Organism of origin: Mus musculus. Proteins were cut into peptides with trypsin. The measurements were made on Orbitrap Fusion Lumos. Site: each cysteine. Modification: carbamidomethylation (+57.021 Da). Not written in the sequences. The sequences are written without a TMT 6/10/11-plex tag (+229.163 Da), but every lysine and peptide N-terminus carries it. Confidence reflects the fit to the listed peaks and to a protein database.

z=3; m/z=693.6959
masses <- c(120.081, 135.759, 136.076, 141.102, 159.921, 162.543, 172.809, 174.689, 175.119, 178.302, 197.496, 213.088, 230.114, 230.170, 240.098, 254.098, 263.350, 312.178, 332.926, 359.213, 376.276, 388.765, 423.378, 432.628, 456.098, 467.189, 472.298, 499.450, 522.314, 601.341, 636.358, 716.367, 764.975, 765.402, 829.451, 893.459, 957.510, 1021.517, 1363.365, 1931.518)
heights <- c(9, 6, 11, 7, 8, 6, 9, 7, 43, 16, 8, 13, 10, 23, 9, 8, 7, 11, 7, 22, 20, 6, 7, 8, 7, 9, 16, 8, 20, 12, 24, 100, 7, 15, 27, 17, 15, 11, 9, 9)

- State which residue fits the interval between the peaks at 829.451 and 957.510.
  A gap of 128.059 fits glutamine (Q), residue mass 128.059.

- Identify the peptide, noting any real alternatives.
  ELEDLQTQQENPLHR
Conf.: 99%

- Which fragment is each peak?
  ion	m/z
y1	175.119
y2	312.178
y4	522.314
y5	636.358
y6	765.402
y7	893.459
y8	1021.517
b1	359.213
b2	472.298
b3	601.341
b4	716.367
b5	829.451
b6	957.510
int. QT	230.114
cleaved tag	230.170

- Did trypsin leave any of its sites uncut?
  There are none.

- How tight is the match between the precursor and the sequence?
  Calculated m/z: 693.6938; error: +3.0 ppm.

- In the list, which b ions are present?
  b1, b2, b3, b4, b5 and b6.